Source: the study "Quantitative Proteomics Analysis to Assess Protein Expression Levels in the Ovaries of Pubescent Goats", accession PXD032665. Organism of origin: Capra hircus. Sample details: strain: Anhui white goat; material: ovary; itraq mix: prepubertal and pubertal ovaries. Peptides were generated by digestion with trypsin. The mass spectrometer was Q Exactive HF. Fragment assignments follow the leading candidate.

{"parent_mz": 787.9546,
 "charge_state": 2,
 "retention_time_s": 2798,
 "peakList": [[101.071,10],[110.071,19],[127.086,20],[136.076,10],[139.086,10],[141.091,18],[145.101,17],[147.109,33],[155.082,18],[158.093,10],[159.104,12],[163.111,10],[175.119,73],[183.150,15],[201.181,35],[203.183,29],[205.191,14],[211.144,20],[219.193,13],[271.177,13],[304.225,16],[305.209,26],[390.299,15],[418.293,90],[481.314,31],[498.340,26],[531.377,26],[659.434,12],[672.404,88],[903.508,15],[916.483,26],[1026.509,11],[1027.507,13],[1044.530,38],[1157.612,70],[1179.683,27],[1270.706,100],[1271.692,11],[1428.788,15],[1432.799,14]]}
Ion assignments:
ion	m/z
y1 +R	175.119
y4 +PLL	498.340
y6 +SS	672.404
y8 +ED	916.483
y9 +Q	1044.530
y10 +L	1157.612
b1 +[iTRAQ8plex]-L	418.293
b2 +L	531.377
b3 +Q	659.434
b5 +ED	903.508
y1-NH3	158.093
y2-NH3	271.177
y4-NH3	481.314
y9-H2O	1026.509
y9-NH3	1027.507
a1	390.299
internal PL-CO	183.150
internal PL	211.144
immonium Q	101.071
Best match: [iTRAQ8plex]-LLQEDSSPLLR (confidence 99%)
Modified residues: an iTRAQ 8-plex tag on the N-terminus
Calculated monoisotopic mass: 1573.8982 Da
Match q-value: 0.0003